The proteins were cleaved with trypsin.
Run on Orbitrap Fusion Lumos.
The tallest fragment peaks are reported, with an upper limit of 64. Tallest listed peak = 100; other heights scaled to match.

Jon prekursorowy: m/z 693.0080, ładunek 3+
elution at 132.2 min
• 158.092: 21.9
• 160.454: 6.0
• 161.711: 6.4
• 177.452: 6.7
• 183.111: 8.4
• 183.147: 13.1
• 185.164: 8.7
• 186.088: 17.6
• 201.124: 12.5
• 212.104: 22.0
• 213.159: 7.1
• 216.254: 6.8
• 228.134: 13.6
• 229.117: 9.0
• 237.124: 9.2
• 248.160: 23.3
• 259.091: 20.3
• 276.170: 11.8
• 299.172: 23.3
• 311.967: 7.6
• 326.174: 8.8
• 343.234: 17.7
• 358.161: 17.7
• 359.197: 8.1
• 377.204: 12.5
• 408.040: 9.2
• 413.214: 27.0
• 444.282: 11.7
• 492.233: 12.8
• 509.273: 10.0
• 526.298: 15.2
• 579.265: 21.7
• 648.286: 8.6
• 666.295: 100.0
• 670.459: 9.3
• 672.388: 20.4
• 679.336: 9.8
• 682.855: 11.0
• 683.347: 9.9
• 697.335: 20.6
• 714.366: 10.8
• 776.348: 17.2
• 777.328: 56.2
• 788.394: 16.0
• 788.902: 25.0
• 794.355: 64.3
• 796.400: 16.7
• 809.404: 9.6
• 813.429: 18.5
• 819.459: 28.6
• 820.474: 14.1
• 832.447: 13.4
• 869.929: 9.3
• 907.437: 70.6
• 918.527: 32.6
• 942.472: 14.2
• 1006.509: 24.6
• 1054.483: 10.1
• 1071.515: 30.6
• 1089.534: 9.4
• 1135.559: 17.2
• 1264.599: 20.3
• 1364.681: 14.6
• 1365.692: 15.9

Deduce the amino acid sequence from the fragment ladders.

The uncharged mass of the precursor at m/z 693.0080 (3+) is 2076.002 Da.

y series | from C-terminus | start H2O + H+ (19.018):
y2 248.160: +229.142 = maybe K + T; order not shown
y3 377.204: +129.044 = E
y4 492.233: +115.029 = D
y5 579.265: +87.032 = S
y6 666.295: +87.030 = S
y7 794.355: +128.060 = Q
y8 907.437: +113.082 = L/I
y9 1006.509: +99.072 = V
y10 1135.559: +129.050 = E
y11 1264.599: +129.040 = E
MH+ exceeds the last y ion by 812.41, corresponding to an unread stretch

b ladder, starting at 1.007 for a proton, read from the N-terminus:
b2 186.088: +185.081 = maybe A + N, or G + Q; order not shown
b3 299.172: +113.084 = L/I
b4 413.214: +114.042 = N
b5 526.298: +113.084 = L/I
b7 714.366: +188.068 = maybe G + M, or S + T; order not shown
b8 813.429: +99.063 = V
b9 942.472: +129.043 = E
b10 1071.515: +129.043 = E

Combined: [gap 185.081]LNL[gap 188.068]VEEVLQSSDE[gap 229.142]. These steps give only the mass of each gap. Leu and Ile weigh the same, so both are written L.

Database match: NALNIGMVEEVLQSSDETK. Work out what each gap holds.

185.081 = NA (calculated 185.080)
188.068 = GM (calculated 188.062)
229.142 = TK (calculated 229.143)
The peptide's calculated mass is 2076.004 Da.

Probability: 99%
Assigned peaks:
- a(2)+, 158.092
- int(VL-CO), 185.164
- b(2)+, 186.088
- int(VE-CO), 201.124
- int(VL), 213.159
- int(LN), 228.134
- int(VE), 229.117
- y(2)+, 248.160
- int(EE), 259.091
- b(3)+, 299.172
- int(VEE), 358.161
- y(3)-H2O+, 359.197
- y(3)+, 377.204
- b(4)+, 413.214
- y(4)+, 492.233
- b(5)-NH3+, 509.273
- b(5)+, 526.298
- y(5)+, 579.265
- y(6)-H2O+, 648.286
- y(6)+, 666.295
- b(7)-NH3+, 697.335
- b(7)+, 714.366
- y(7)-H2O+, 776.348
- y(7)-NH3+, 777.328
- y(7)+, 794.355
- b(8)-NH3+, 796.400
- b(8)+, 813.429
- y(8)+, 907.437
- b(9)+, 942.472
- y(9)+, 1006.509
- b(10)-NH3+, 1054.483
- b(10)+, 1071.515
- y(10)+, 1135.559
- y(11)+, 1264.599